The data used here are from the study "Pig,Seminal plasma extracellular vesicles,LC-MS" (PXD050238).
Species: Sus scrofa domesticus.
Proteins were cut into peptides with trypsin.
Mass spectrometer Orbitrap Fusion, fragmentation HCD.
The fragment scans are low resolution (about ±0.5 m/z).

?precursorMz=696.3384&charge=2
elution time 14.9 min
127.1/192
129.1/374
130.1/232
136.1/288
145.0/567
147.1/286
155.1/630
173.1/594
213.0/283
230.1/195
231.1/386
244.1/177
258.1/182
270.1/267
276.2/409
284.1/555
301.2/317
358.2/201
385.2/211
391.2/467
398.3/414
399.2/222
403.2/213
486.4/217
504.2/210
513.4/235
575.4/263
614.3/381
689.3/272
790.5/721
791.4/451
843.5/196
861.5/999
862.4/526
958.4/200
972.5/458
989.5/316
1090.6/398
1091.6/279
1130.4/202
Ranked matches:
  ATETQATNALDEK | 99%
Modified residues: none
Calculated mass: 1390.6576 Da
Cleavages seen: 11 of 12
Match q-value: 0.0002
Identified fragments: 147.1 (y1); 276.2 (y2); 391.2 (y3); 504.2 (y4); 575.4 (y5); 689.3 (y6); 790.5 (y7); 861.5 (y8); 989.5 (y9); 1090.6 (y10); 173.1 (b2); 403.2 (b4); 129.1 (y1-H2O); 258.1 (y2-H2O); 843.5 (y8-H2O); 155.1 (b2-H2O); 284.1 (b3-H2O); 385.2 (b4-H2O); 513.4 (b5-H2O); 145.0 (a2); 486.4 (y9-H2O²⁺ or y4-H2O); 791.4 (y7+i); 862.4 (y8+i); 1091.6 (y10+i)